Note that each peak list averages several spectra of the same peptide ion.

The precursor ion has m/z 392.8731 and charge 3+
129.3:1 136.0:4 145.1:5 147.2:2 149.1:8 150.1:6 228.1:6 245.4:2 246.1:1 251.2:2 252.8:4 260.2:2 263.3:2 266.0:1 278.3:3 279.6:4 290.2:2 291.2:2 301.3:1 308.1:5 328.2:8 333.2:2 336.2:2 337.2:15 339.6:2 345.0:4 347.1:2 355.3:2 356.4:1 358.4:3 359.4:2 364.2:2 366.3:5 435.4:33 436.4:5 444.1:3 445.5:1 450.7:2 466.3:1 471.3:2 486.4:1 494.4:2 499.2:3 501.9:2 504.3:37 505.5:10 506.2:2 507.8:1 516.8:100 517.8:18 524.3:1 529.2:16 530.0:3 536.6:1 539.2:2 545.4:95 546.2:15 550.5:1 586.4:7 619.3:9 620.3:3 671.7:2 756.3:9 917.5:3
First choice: SGYIHDPFIK
Probability correct: 0.99
Modified residues: none
Theoretical neutral mass: 1175.5975 Da
Bond coverage: 7 of 9
Taxon: Schizosaccharomyces pombe
Labelled peaks: 136.0 immonium Y, 145.1 b2, 260.2 y2, 279.6 b5 2+, 308.1 b3, 328.2 b6-H2O 2+, 337.2 b6 2+, 435.4 y7 2+, 504.3 y4, 516.8 y8 2+, 545.4 y9 2+, 619.3 y5, 620.3 y5 iso1, 756.3 y6, 917.5 b8

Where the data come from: The specimen is from Schizosaccharomyces pombe. Fragmentation mode: CID. The fragment scans are low resolution (about ±0.5 m/z).